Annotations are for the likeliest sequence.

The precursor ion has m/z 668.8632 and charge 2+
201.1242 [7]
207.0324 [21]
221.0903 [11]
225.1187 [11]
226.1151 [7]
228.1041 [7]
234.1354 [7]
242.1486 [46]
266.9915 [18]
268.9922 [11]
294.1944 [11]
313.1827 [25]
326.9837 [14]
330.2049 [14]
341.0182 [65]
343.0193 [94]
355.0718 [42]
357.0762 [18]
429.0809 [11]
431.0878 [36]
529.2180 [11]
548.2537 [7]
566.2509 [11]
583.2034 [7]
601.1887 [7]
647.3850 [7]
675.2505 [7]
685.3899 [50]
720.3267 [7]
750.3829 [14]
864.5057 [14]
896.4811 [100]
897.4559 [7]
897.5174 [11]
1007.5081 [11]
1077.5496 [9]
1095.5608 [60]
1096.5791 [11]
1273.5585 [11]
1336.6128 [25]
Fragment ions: 685.3899: y6; 896.4811: y8; 1095.5608: y10; 242.1486: b2; 313.1827: b3; 1077.5496: b10; 1007.5081: y9-17; 566.2509: internal PNPEQ
Peptide: IQAQPNPEQALK [0.90]
Modifications: none
Formula: C58H97N17O19
Explained intensity: 36%
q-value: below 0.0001
Order not shown by the fragments: I1-Q2, P5-N6, P7-A10, L11-K12

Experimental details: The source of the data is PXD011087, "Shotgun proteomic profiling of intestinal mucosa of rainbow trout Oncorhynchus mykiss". Origin (species): Oncorhynchus mykiss. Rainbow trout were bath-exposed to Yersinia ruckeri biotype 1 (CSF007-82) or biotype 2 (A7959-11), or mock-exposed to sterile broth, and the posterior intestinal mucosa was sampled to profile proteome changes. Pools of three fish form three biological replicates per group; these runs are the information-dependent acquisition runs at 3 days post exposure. The sample: material: posterior intestinal mucosa; treatment: mock exposure (sterile tryptic soya broth); time: 3 days post exposure; extract: FASP tryptic digest. Proteins were digested with trypsin. Instrument for these spectra: TripleTOF 5600.